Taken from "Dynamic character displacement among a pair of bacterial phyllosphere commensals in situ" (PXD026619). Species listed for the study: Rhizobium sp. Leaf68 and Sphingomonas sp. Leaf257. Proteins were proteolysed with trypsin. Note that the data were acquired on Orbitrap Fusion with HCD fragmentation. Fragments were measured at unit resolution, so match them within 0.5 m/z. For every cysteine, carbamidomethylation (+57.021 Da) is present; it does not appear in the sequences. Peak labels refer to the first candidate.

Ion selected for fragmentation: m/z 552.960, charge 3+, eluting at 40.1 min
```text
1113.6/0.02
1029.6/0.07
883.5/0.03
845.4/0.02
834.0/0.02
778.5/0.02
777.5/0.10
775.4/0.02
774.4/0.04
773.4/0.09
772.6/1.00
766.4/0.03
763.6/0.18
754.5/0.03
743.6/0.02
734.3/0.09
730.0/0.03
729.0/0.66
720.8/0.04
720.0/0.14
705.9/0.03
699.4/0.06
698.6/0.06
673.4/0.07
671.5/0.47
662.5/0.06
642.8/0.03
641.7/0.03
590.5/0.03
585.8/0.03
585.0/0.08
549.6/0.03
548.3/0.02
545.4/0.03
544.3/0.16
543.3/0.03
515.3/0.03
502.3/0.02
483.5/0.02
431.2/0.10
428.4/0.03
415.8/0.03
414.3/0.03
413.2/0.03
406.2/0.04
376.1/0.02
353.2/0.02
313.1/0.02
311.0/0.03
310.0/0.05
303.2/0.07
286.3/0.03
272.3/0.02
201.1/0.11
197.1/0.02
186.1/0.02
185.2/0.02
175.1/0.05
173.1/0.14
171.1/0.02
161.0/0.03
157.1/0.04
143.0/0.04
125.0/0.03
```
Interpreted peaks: 175.1 y1; 303.2 y3; 431.2 y4; 544.3 y5; 673.4 y6; 845.4 y8; 1029.6 y10; 642.8 y12^2+; 671.5 y13^2+; 729.0 y14^2+; 772.6 y15^2+; 201.1 b2; 883.5 b9; 1113.6 b11; 157.1 y1-H2O; 413.2 y4-H2O; 720.0 y14-H2O^2+; 763.6 y15-H2O^2+; 173.1 a2; 545.4 y5 isotope
Proposed sequence: LSN(+0.98)GRVPSATELQAGR (0.98)
Modifications: deamidation on N3; Explained intensity: 68%; Backbone bonds with an ion: 12 of 15; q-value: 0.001; Observed mass: 1655.858 Da